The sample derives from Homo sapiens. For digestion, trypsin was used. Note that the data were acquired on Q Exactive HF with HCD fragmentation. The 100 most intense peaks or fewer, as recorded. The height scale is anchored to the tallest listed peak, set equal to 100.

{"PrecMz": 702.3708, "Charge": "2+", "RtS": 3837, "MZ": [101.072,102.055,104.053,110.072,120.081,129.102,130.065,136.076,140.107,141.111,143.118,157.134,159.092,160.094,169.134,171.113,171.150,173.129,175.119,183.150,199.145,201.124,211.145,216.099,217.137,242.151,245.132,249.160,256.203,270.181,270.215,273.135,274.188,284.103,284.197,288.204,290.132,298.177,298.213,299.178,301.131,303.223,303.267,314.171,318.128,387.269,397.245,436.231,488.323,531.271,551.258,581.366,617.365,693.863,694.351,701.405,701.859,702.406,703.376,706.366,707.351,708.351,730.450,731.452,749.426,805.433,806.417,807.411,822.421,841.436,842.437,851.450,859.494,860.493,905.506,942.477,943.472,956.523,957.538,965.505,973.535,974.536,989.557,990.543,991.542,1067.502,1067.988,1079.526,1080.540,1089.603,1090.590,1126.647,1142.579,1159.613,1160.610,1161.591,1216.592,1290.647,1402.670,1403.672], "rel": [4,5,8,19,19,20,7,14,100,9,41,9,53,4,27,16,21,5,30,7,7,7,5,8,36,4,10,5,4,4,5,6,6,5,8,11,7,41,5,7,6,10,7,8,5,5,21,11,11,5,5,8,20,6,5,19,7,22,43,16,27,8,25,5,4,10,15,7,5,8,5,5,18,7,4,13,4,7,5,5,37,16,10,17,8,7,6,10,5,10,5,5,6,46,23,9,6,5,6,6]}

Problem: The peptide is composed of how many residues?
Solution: It contains 11 residues.

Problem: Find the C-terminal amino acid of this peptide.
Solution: Arginine (R).

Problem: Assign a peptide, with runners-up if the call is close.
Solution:
- IMWNELETLVR	0.99

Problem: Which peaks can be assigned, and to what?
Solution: y1 at 175.119; y2 at 274.188; y3 at 387.269; y4 at 488.323; y5 at 617.365; y6 at 730.450; y7 at 859.494; y8 at 973.535; y9 at 1159.613; y10 at 1290.647; b2 at 245.132; y8-NH3 at 956.523; y9-NH3 at 1142.579; a2 at 217.137; prec-NH3(2+) at 693.863; imm E at 102.055; imm M at 104.053; imm W at 159.092; imm W 13C at 160.094; y6 13C at 731.452; y7 13C at 860.493; y8 13C at 974.536; y9 13C at 1160.610

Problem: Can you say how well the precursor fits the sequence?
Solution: Referenced to the computed m/z of 702.3712, the error is -0.6 ppm.

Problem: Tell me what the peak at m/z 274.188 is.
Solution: m/z 274.188 is labelled y2, which refers to the last 2 residues (VR), charge 1+.

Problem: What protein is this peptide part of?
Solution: Integrator complex subunit 13 (INTS13, Q9NVM9), residues 531 to 541.